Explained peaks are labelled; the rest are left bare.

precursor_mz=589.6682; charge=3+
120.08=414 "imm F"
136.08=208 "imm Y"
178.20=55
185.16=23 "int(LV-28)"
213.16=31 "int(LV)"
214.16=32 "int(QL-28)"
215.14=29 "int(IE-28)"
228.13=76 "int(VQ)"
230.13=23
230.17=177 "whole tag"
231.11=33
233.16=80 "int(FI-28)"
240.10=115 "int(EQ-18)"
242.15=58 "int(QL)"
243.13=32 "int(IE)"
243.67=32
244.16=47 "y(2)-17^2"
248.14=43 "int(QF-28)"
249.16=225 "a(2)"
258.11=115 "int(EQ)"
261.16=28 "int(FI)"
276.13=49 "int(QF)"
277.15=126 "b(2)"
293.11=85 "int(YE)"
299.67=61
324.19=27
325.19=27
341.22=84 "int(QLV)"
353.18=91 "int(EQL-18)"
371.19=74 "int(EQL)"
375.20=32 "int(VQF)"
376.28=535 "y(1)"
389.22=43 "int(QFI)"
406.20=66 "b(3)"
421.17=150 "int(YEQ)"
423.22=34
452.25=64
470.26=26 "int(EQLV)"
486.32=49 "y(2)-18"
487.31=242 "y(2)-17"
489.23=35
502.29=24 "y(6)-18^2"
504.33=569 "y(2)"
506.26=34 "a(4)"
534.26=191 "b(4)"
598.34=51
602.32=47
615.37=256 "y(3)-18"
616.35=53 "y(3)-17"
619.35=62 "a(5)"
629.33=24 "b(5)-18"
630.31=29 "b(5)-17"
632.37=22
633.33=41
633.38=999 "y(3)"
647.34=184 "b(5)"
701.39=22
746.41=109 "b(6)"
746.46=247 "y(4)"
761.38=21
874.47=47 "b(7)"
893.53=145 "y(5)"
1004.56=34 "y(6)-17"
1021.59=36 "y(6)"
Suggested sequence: LYEQLVQFIEQK(+229.16) [99%]
PTMs: a TMT 6/10/11-plex tag on K12; Elemental formula: C80[13C]4H132N17[15N]O23; Theoretical neutral mass: 1765.9817 Da; Matched intensity: 92%; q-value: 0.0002; Measured neutral mass: 1765.983 Da

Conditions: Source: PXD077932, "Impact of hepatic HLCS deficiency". organism=Mus musculus. Conditions of this sample: run type: fraction series; material: liver; genotype: Hlcs floxed; time: 24 h fasted; tmt mix: eGFP-injected control and iCre-injected Hlcs liver knockout; fraction: 9. The proteins underwent trypsin digestion. Run on Orbitrap Fusion Lumos, fragmented with HCD.